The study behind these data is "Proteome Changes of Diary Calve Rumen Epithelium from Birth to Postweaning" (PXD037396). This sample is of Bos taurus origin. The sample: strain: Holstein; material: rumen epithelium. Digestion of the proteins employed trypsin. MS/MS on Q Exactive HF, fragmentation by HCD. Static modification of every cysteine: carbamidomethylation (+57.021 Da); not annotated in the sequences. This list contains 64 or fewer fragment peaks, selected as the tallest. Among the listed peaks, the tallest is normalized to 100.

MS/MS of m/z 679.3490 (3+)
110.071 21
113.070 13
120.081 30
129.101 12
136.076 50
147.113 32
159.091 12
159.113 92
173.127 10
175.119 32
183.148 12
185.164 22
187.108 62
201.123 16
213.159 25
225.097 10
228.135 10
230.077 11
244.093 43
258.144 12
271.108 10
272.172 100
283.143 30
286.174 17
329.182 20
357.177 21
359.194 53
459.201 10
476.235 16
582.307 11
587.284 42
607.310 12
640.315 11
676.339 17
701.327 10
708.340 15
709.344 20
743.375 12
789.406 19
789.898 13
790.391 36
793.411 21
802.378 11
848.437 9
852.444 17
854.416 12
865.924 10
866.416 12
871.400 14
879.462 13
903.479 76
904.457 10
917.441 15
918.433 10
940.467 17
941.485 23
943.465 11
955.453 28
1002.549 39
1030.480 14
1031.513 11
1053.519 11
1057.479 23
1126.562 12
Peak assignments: y1 147.113 | y3 359.194 | y5 587.284 | y7 743.375 | y9 955.453 | b2 187.108 | b3 286.174 | y1-H2O 129.101 | a2 159.113 | imm. H 110.071
Peptide call: SVVLMSHLGR[Deamidated]PDGVPMPDK
ID confidence: very low, 25%
Runners-up: SVVLMSHLGRPDGVPMPDK picked at isotope +1 (very low, 15%)
Either deamidation, or the instrument picked a heavier isotope.
Precursor neutral mass: 2035.025 Da